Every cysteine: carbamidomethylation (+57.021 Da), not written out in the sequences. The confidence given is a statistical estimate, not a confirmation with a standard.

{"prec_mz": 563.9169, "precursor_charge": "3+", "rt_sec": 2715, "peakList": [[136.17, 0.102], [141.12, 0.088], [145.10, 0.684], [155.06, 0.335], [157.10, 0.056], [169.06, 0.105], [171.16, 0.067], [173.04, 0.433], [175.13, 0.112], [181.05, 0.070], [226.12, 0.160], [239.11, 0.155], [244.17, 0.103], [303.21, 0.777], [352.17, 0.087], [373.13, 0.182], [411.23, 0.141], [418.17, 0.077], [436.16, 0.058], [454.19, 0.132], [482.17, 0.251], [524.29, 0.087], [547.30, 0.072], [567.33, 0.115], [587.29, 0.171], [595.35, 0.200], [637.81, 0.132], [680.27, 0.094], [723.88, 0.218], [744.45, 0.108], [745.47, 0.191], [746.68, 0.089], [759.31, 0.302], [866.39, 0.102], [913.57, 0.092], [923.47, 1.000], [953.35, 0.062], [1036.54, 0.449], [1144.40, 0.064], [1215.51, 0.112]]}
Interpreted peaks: y1 at 175.13, y2 at 303.21, y3 at 418.17, y5 at 680.27, y7 at 866.39, y8 at 923.47, y9 at 1036.54, y10++ at 587.29, y11++ at 637.81, y13++ at 723.88, y14++ at 759.31, b2 at 173.04, b3 at 244.17, y1-H2O at 157.10, y4-H2O at 547.30, b2-H2O at 155.06, b3-H2O at 226.12, a2 at 145.10
Putative peptide: ATAGDTHLGGEDFDQR (confidence 99%)
Mods: none
Formula: C69H104N22O28
Mass error: -6.0 ppm
Explained intensity: 67%
Bonds covered: 11 of 15
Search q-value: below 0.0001
Protein's organism: Prymnesium parvum
Measured neutral mass: 1688.729 Da
Stretches of unproven order: A1-T2, G4-D5, G10-E11, D12-F13

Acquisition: Sampled organism(s): Prymnesium parvum. Protease: trypsin. Acquisition details: instrument Orbitrap Fusion, fragmentation HCD. Fragment tolerance: 0.5 m/z.